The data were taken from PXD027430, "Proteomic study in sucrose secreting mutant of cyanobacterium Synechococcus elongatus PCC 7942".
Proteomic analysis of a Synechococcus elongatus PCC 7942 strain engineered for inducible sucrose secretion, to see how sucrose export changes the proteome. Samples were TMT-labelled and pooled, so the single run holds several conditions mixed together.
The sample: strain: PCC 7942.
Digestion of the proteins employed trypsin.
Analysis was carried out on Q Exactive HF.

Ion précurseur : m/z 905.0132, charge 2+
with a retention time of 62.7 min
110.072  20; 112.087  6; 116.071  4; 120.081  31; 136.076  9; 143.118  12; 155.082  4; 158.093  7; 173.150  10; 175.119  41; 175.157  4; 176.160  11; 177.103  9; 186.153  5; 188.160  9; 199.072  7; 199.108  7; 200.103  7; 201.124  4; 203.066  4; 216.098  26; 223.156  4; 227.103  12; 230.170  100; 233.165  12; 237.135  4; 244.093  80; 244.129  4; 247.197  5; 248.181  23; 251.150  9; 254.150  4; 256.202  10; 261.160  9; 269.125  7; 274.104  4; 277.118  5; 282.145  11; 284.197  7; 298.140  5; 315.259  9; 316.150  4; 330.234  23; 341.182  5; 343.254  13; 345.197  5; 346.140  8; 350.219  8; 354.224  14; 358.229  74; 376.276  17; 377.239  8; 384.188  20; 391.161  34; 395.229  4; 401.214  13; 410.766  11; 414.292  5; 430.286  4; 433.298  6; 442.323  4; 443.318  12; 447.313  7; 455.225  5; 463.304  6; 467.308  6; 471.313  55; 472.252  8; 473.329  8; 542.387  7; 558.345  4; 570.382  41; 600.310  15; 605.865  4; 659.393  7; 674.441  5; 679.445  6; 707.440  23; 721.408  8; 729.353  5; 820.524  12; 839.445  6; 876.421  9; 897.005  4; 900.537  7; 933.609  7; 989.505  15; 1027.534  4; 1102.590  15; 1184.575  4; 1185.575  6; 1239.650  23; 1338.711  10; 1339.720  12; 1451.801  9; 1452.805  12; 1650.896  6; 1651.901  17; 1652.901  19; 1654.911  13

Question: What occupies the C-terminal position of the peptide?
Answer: R, arginine.

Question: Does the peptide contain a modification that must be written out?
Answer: Yes, record a TMT 6/10/11-plex tag on the N-terminus.

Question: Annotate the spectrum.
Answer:
y1 175.119
y3 401.214
y4 472.252
y5 600.310
y6 729.353
y7 876.421
y8 989.505
y9 1102.590
y10 1239.650
y11 1338.711
y12 1451.801
b1 358.229
b2 471.313
b3 570.382
b4 707.440
b5 820.524
b6 933.609
b6²⁺ 467.308
y1-NH3 158.093
y3-NH3 384.188
y4-NH3 455.225
a1 330.234
a2 443.318
a3 542.387
a4 679.445
internal APE 298.140
internal LVH 350.219
internal LVHL 463.304
imm. H 110.072
imm. R-NH3 112.087
imm. F 120.081
intact tag 230.170
y11+i 1339.720
y12+i 1452.805

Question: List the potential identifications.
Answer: (tmt)-QLVHLLFEQAPER (0.99)

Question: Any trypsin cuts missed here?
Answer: Zero.